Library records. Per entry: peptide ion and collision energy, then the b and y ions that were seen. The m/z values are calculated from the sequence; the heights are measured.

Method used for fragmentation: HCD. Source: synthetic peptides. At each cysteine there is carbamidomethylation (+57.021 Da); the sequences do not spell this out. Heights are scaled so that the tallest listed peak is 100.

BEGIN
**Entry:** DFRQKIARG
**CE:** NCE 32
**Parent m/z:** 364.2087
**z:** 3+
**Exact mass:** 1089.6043
Peak m/z & abundance & annotation \\
232.140 & 3 & y2 \\
263.103 & 3 & b2 \\
303.178 & 100 & y3 \\
414.762 & 27 & y7 2+ \\
416.262 & 86 & y4 \\
419.204 & 19 & b3 \\
488.296 & 13 & y8 2+ \\
544.357 & 10 & y5 \\
547.262 & 5 & b4 \\
672.415 & 4 & y6 \\
675.357 & 12 & b5 \\
END

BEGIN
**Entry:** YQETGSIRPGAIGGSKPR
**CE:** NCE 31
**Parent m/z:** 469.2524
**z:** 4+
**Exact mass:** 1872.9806
Peak m/z & abundance & annotation \\
175.119 & 2 & y1 \\
244.153 & 3 & y4 2+ \\
272.172 & 12 & y2 \\
272.664 & 9 & y5 2+ \\
292.129 & 21 & b2 \\
301.174 & 32 & y6 2+ \\
357.716 & 11 & y7 2+ \\
400.267 & 5 & y3 \\
403.579 & 1 & y12 3+ \\
421.172 & 3 & b3 \\
432.590 & 3 & y13 3+ \\
451.597 & 11 & y14 3+ \\
470.272 & 9 & y10 2+ \\
485.279 & 23 & y15 3+ \\
487.299 & 7 & y4 \\
528.294 & 4 & y16 3+ \\
544.320 & 18 & y5 \\
548.323 & 19 & y11 2+ \\
580.788 & 2 & b11 2+ \\
601.342 & 82 & y6 \\
604.865 & 23 & y12 2+ \\
648.381 & 25 & y13 2+ \\
676.891 & 100 & y14 2+ \\
714.426 & 6 & y7 \\
727.415 & 42 & y15 2+ \\
785.463 & 1 & y8 \\
791.937 & 4 & y16 2+ \\
842.484 & 2 & y9 \\
939.537 & 7 & y10 \\
END

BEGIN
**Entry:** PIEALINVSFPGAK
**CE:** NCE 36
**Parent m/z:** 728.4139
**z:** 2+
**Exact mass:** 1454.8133
Peak m/z & abundance & annotation \\
147.113 & 5 & y1 \\
211.144 & 32 & b2 \\
218.150 & 5 & y2 \\
275.171 & 6 & y3 \\
340.187 & 32 & b3 \\
372.224 & 100 & y4 \\
411.224 & 39 & b4 \\
519.293 & 17 & y5 \\
524.308 & 11 & b5 \\
606.325 & 19 & y6 \\
623.346 & 1 & y12 2+ \\
637.392 & 2 & b6 \\
705.393 & 8 & y7 \\
819.436 & 15 & y8 \\
932.520 & 14 & y9 \\
1045.604 & 7 & y10 \\
1116.641 & 6 & y11 \\
1245.684 & 7 & y12 \\
1358.768 & 2 & y13 \\
END

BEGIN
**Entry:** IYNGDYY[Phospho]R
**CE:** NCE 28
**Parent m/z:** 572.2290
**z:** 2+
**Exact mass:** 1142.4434
Peak m/z & abundance & annotation \\
175.119 & 25 & y1 \\
277.155 & 19 & b2 \\
418.149 & 10 & y2 \\
434.155 & 3 & y6 2+ \\
515.687 & 5 & y7 2+ \\
581.212 & 24 & y3 \\
696.239 & 5 & y4 \\
753.260 & 44 & y5 \\
867.303 & 100 & y6 \\
1030.367 & 26 & y7 \\
END

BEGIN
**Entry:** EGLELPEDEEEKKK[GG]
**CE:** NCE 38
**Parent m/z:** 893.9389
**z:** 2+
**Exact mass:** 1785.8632
Peak m/z & abundance & annotation \\
187.071 & 60 & b2 \\
300.155 & 54 & b3 \\
429.198 & 29 & b4 \\
517.346 & 43 & y3 \\
623.302 & 25 & y9 2+ \\
646.388 & 20 & y4 \\
775.431 & 12 & y5 \\
904.473 & 21 & y6 \\
1019.500 & 21 & y7 \\
1148.543 & 17 & y8 \\
1245.596 & 100 & y9 \\
1358.680 & 9 & y10 \\
END

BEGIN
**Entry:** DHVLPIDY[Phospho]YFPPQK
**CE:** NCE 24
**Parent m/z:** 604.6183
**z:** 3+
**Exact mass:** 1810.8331
Peak m/z & abundance & annotation \\
147.113 & 8 & y1 \\
235.142 & 7 & y4 2+ \\
281.653 & 4 & b5 2+ \\
352.162 & 9 & b3 \\
372.224 & 12 & y3 \\
465.246 & 26 & b4 \\
469.277 & 100 & y4 \\
517.223 & 26 & b8 2+ \\
562.298 & 11 & b5 \\
569.236 & 9 & y8 2+ \\
616.345 & 29 & y5 \\
674.305 & 4 & y10 2+ \\
675.382 & 14 & b6 \\
779.409 & 4 & y6 \\
790.409 & 13 & b7 \\
1022.438 & 3 & y7 \\
1033.439 & 35 & b8 \\
1137.465 & 9 & y8 \\
1196.502 & 27 & b9 \\
1343.571 & 10 & b10 \\
END

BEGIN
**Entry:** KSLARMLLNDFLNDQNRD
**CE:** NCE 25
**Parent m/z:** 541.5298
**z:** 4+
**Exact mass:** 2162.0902
Peak m/z & abundance & annotation \\
134.045 & 2 & y1 \\
290.146 & 2 & y2 \\
324.141 & 3 & y5 2+ \\
381.162 & 12 & y6 2+ \\
381.550 & 2 & b10 3+ \\
400.744 & 2 & b7 2+ \\
404.189 & 11 & y3 \\
430.573 & 2 & b11 3+ \\
437.704 & 4 & y7 2+ \\
457.286 & 1 & b8 2+ \\
468.267 & 2 & b12 3+ \\
506.282 & 1 & b13 3+ \\
514.308 & 3 & b9 2+ \\
532.247 & 11 & y4 \\
544.624 & 3 & b14 3+ \\
571.821 & 74 & b10 2+ \\
645.355 & 100 & b11 2+ \\
647.274 & 18 & y5 \\
677.358 & 2 & b17 3+ \\
701.897 & 28 & b12 2+ \\
758.919 & 7 & b13 2+ \\
761.317 & 36 & y6 \\
816.432 & 3 & b14 2+ \\
874.401 & 4 & y7 \\
END

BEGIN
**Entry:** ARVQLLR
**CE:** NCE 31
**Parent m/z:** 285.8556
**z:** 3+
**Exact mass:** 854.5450
Peak m/z & abundance & annotation \\
175.119 & 76 & y1 \\
228.146 & 20 & b2 \\
288.203 & 51 & y2 \\
327.214 & 4 & b3 \\
401.287 & 100 & y3 \\
455.272 & 4 & b4 \\
END

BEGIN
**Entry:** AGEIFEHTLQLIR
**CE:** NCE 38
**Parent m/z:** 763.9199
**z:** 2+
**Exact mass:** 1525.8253
Peak m/z & abundance & annotation \\
129.066 & 37 & b2 \\
175.119 & 41 & y1 \\
258.108 & 100 & b3 \\
288.203 & 10 & y2 \\
371.193 & 10 & b4 \\
401.287 & 12 & y3 \\
440.772 & 16 & y7 2+ \\
505.293 & 2 & y8 2+ \\
518.261 & 2 & b5 \\
529.346 & 18 & y4 \\
578.827 & 5 & y9 2+ \\
635.369 & 2 & y10 2+ \\
642.430 & 34 & y5 \\
743.477 & 69 & y6 \\
784.362 & 3 & b7 \\
880.536 & 72 & y7 \\
885.410 & 4 & b8 \\
998.494 & 2 & b9 \\
1009.579 & 48 & y8 \\
1126.553 & 3 & b10 \\
1156.647 & 60 & y9 \\
1239.637 & 2 & b11 \\
1269.731 & 9 & y10 \\
END

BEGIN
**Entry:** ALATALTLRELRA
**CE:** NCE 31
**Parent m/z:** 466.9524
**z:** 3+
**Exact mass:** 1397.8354
Peak m/z & abundance & annotation \\
185.128 & 14 & b2 \\
256.166 & 1 & b3 \\
359.240 & 6 & y3 \\
429.761 & 2 & y7 2+ \\
486.303 & 5 & y8 2+ \\
521.822 & 10 & y9 2+ \\
572.346 & 41 & y10 2+ \\
607.864 & 100 & y11 2+ \\
655.401 & 1 & b12 2+ \\
664.406 & 4 & y12 2+ \\
END

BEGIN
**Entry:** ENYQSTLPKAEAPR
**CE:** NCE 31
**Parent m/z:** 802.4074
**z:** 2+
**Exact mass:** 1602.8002
Peak m/z & abundance & annotation \\
175.119 & 3 & y1 \\
244.093 & 26 & b2 \\
272.172 & 8 & y2 \\
343.209 & 17 & y3 \\
384.722 & 4 & y7 2+ \\
407.156 & 10 & b3 \\
472.251 & 7 & y4 \\
535.215 & 4 & b4 \\
535.304 & 4 & y10 2+ \\
543.289 & 12 & y5 \\
599.333 & 9 & y11 2+ \\
622.247 & 2 & b5 \\
671.383 & 5 & y6 \\
680.865 & 16 & y12 2+ \\
723.294 & 2 & b6 \\
737.886 & 5 & y13 2+ \\
768.436 & 100 & y7 \\
836.378 & 2 & b7 \\
881.520 & 22 & y8 \\
982.568 & 21 & y9 \\
1069.600 & 45 & y10 \\
1197.659 & 14 & y11 \\
1261.606 & 2 & b11 \\
1360.722 & 3 & y12 \\
END

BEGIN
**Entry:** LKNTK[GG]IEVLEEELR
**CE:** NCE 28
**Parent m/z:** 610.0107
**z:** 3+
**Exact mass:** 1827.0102
Peak m/z & abundance & annotation \\
175.119 & 10 & y1 \\
242.186 & 10 & b2 \\
288.203 & 12 & y2 \\
350.211 & 8 & b5 2+ \\
356.229 & 7 & b3 \\
394.711 & 10 & y6 2+ \\
406.753 & 7 & b6 2+ \\
417.246 & 12 & y3 \\
457.277 & 10 & b4 \\
471.274 & 19 & b7 2+ \\
520.809 & 18 & b8 2+ \\
546.288 & 40 & y4 \\
577.351 & 7 & b9 2+ \\
641.872 & 3 & b10 2+ \\
675.331 & 100 & y5 \\
686.378 & 4 & y10 2+ \\
699.415 & 22 & b5 \\
736.901 & 3 & y11 2+ \\
788.415 & 90 & y6 \\
793.923 & 8 & y12 2+ \\
812.499 & 14 & b6 \\
887.483 & 40 & y7 \\
941.541 & 22 & b7 \\
1016.526 & 26 & y8 \\
1040.610 & 21 & b8 \\
1129.610 & 7 & y9 \\
1153.694 & 4 & b9 \\
END

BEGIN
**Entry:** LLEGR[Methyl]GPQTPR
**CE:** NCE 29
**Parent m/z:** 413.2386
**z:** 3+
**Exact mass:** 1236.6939
Peak m/z & abundance & annotation \\
175.119 & 3 & y1 \\
227.175 & 5 & b2 \\
272.172 & 4 & y2 \\
328.180 & 1 & y6 2+ \\
369.219 & 3 & b7 2+ \\
373.219 & 2 & y3 \\
413.239 & 5 & b4 \\
441.749 & 22 & y8 2+ \\
506.270 & 100 & y9 2+ \\
562.812 & 57 & y10 2+ \\
598.331 & 4 & y5 \\
655.352 & 7 & y6 \\
END

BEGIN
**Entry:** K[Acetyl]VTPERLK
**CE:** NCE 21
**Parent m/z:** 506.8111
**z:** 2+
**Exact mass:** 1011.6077
Peak m/z & abundance & annotation \\
147.113 & 8 & y1 \\
270.181 & 53 & b2 \\
371.229 & 39 & b3 \\
372.224 & 8 & y6 2+ \\
416.298 & 6 & y3 \\
433.758 & 5 & b7 2+ \\
597.324 & 6 & b5 \\
642.393 & 56 & y5 \\
743.441 & 100 & y6 \\
842.509 & 7 & y7 \\
866.509 & 10 & b7 \\
END